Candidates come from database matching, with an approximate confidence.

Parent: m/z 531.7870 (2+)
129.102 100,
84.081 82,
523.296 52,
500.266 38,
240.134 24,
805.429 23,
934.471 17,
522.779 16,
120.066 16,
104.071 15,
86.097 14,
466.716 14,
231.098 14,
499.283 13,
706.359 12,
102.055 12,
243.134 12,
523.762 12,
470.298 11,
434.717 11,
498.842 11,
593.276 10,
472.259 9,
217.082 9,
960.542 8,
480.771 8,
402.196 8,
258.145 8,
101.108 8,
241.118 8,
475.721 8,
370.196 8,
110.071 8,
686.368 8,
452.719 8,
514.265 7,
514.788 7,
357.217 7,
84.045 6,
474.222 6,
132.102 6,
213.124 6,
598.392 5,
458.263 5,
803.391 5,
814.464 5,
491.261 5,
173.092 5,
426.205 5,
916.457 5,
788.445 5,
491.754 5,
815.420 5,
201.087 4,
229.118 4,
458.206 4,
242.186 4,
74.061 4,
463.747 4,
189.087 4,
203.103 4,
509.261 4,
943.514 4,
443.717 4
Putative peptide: KEVLKSEET, 0.99
Elemental formula: C45H79N11O18; Calculated monoisotopic mass: 1061.5605 Da; Precursor mass error: -0.9 ppm; Explained intensity: 43%; Bond coverage: 7 of 8; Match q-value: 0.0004; From protein: Ubiquitin-conjugating enzyme E2 K (UBE2K, P61086); Location: 14-22; Order not shown by the fragments: S6-E7
Explained peaks: 74.061 Imm-T | 84.045 Imm-E-H2O | 84.081 Imm-K-NH3 | 86.097 Imm-L/I | 101.108 a1 | 102.055 y1-H2O | 120.066 y1 | 231.098 y2-H2O | 240.134 b2-H2O | 241.118 b2-NH3 | 258.145 b2 | 357.217 b3 | 458.263 LKSE internal | 463.747 b8-NH3 2+ | 470.298 b4 | 472.259 b8 2+ | 474.222 KSEE internal | 522.779 precursor-H2O 2+ | 593.276 y5 | 598.392 b5 | 706.359 y6 | 805.429 y7 | 814.464 b7 | 916.457 y8-H2O | 934.471 y8 | 943.514 b8

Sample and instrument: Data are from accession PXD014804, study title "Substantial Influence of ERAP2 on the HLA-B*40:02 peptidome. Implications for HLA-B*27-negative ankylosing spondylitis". The material is from Homo sapiens. Conditions of this sample: strain: HMy2.C1R transfected with HLA-B*40:02; material: B lymphoblastoid cells; extract: HLA class I-bound peptides (W6/32 immunoaffinity, acid elution). Protease treatment was omitted before the peptides were measured. Instrument used: Q Exactive. Fragmentation used: HCD.